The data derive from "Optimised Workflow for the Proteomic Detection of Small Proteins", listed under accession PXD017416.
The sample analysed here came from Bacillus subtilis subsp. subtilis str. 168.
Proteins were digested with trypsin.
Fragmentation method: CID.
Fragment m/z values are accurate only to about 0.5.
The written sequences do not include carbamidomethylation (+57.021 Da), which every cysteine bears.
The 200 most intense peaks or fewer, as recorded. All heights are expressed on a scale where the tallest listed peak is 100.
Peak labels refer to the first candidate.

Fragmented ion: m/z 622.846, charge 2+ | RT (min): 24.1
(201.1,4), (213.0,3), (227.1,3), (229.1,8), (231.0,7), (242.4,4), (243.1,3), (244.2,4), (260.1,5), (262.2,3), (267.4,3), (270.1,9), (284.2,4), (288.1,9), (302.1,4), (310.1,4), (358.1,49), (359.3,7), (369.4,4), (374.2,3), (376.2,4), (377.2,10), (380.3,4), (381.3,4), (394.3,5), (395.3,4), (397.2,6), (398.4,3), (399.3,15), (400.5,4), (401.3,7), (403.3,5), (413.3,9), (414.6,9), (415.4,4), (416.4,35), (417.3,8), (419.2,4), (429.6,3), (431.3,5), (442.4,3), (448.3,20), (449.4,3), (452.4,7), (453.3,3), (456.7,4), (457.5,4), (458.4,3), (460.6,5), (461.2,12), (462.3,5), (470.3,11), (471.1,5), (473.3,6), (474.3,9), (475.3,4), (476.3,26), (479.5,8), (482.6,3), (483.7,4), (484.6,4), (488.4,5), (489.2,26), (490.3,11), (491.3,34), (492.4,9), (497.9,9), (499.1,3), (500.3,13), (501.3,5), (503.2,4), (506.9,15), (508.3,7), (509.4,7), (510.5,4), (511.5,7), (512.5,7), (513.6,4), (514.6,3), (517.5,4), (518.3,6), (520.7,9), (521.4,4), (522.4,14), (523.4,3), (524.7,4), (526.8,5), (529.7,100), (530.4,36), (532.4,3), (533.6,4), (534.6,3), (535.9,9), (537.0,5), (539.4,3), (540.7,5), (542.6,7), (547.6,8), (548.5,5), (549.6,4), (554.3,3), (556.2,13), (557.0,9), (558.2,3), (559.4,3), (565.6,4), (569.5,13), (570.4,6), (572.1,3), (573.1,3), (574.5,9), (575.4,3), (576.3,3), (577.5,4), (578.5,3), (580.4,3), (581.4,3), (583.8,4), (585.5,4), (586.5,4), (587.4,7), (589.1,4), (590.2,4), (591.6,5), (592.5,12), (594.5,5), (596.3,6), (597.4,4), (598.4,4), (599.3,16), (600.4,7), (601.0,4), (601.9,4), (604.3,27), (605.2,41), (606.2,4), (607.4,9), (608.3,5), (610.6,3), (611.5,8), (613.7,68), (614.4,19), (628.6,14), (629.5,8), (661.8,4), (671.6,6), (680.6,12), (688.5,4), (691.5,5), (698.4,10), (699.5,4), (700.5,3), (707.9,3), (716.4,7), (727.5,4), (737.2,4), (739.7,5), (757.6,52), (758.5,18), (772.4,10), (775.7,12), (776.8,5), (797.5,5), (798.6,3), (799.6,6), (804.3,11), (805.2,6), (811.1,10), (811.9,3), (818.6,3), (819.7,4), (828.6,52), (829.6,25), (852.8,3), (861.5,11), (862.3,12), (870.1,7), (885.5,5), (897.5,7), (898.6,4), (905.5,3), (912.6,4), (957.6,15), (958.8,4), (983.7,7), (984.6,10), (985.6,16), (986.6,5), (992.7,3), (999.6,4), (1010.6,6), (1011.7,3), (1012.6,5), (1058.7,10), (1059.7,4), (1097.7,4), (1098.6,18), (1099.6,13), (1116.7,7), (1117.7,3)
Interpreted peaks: 416.4 = y3 +RLK | 628.6 = y5 +VI | 757.6 = y6 +E | 828.6 = y7 +A | 957.6 = y8 +E | 479.5 = y8^2 | 1058.7 = y9 +T | 288.1 = b3 +GET | 716.4 = b7 | 985.6 = b9 +IR | 1098.6 = b10 +L | 270.1 = b3-H2O | 470.3 = b5-H2O | 599.3 = b6-H2O | 698.4 = b7-H2O | 399.3 = b4-H2O or y3-NH3 | 529.7 = y9^2 or y4 | 613.7 = p-H2O^2 | 471.1 = b5-H2O 13C | 600.4 = b6-H2O 13C | 699.5 = b7-H2O 13C | 758.5 = y6 13C | 829.6 = y7 13C | 958.8 = y8 13C | 986.6 = b9 13C | 1059.7 = y9 13C | 1099.6 = b10 13C
Likeliest peptide: GETEAEVIRLK 0.99
PTMs: none
Elemental formula: C53H93N15O19
Calculated monoisotopic mass: 1243.6772 Da
Intensity explained: 32%
Bond coverage: 9 of 10
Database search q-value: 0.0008
Source protein: Flotillin-like protein FloT (floT, O32076)
Taxon: Bacillus subtilis
Neutral mass: 1243.677 Da
Residues whose order the peaks leave open: G1-E2